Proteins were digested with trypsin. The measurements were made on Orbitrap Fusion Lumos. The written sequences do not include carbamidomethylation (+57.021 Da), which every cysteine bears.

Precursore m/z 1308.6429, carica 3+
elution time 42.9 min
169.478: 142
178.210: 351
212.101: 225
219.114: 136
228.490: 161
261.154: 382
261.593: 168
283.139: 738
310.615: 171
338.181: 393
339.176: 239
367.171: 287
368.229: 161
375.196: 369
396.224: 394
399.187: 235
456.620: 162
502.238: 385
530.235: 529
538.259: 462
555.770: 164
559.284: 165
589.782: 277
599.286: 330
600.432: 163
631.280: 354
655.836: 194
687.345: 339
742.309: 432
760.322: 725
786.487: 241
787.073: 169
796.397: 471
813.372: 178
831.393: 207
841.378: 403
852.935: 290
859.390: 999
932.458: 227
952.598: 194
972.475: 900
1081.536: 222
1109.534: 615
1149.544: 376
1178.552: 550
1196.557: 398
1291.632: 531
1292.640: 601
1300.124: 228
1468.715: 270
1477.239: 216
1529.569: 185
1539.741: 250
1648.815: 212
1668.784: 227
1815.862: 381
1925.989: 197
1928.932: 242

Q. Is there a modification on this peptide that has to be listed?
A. No.

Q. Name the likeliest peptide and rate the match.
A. GATHYTEVLHSIPNALYQIFEAYRPINSAEYNNK
P(correct): 99%

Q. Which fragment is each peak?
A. b3-H2O (212.101); y2 (261.154); internal-PNA (283.139); internal-LHS (338.181); a4 (339.176); b4 (367.171); y3 (375.196); internal-IPNA (396.224); a5 (502.238); b5 (530.235); y4 (538.259); internal-PNALY (559.284); b11-H2O++ (589.782); b6 (631.280); internal-PNALYQ (687.345); b7-H2O (742.309); b7 (760.322); b15++ (796.397); a8 (831.393); b8-H2O (841.378); b16++ (852.935); b8 (859.390); b9 (972.475); a10 (1081.536); b10 (1109.534); y10 (1149.544); b11-H2O (1178.552); b11 (1196.557); b12-H2O (1291.632); b12-H2O iso1 (1292.640); y12 (1468.715); y13 (1539.741); y14 (1668.784); y15 (1815.862); y16 (1928.932)

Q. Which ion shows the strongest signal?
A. The signal at m/z 859.390 corresponds to b8, namely the first 8 residues (GATHYTEV), charge 1+.

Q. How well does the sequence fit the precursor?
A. Error -5.3 ppm vs. calculated m/z 1308.6499.

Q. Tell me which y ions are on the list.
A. y2, y3, y4, y10, y12, y13, y14, y15 and y16.

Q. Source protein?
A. Esterase (Fjoh_0827, A5FLR2), residues 235 to 268.